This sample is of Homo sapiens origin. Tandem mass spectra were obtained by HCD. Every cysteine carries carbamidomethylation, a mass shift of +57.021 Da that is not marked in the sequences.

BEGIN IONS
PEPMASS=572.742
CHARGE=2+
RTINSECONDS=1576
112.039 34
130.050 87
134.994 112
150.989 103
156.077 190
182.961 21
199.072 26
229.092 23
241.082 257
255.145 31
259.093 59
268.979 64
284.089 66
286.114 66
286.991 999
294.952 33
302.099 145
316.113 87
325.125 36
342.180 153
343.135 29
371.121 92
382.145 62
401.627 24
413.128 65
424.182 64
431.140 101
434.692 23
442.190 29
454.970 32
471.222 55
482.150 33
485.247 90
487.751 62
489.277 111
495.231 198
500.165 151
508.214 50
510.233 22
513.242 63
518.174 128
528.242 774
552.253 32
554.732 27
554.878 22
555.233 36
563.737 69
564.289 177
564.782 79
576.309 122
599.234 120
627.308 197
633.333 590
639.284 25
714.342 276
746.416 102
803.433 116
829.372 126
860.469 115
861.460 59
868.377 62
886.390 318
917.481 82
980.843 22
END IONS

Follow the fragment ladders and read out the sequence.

With m/z 572.742 and charge 2+, the precursor has a neutral mass of 1143.469 Da.

y ladder, starting at 19.018 for water plus a proton, read from the C-terminus:
y1 156.077: +137.059 = H
y2 255.145: +99.068 = V
y3 342.180: +87.035 = S
y4 471.222: +129.042 = E
y5 528.242: +57.020 = G
y6 627.308: +99.066 = V
y7 714.342: +87.034 = S
y8 829.372: +115.030 = D
y9 886.390: +57.018 = G
The whole peptide (MH+) lies 258.09 above the last y ion, matching tentatively E + E

For the b series, read from the N-terminus and start from a proton (1.007):
b1 130.050: +129.043 = tentatively E
b2 259.093: +129.043 = E
b3 316.113: +57.020 = G
b4 431.140: +115.027 = D
b5 518.174: +87.034 = S

From these steps alone: [129.043]EGDSVGESVH.

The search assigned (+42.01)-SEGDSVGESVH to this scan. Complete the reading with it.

(+42.01)-S weighs 129.043, for the gap of 129.043.
Whole peptide: calculated 1143.468 Da, measured 1143.469.

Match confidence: 99%
Marked peaks: 130.050 -> b1, 156.077 -> y1, 241.082 -> b2-H2O, 255.145 -> y2, 259.093 -> b2, 284.089 -> internal-EGD-H2O, 302.099 -> internal-EGD, 316.113 -> b3, 342.180 -> y3, 413.128 -> b4-H2O, 431.140 -> b4, 434.692 -> y9-H2O++, 471.222 -> y4, 500.165 -> b5-H2O, 508.214 -> y10++, 510.233 -> y5-H2O, 518.174 -> b5, 528.242 -> y5, 563.737 -> precursor-H2O++, 599.234 -> b6-H2O, 627.308 -> y6, 714.342 -> y7, 829.372 -> y8, 868.377 -> y9-H2O, 886.390 -> y9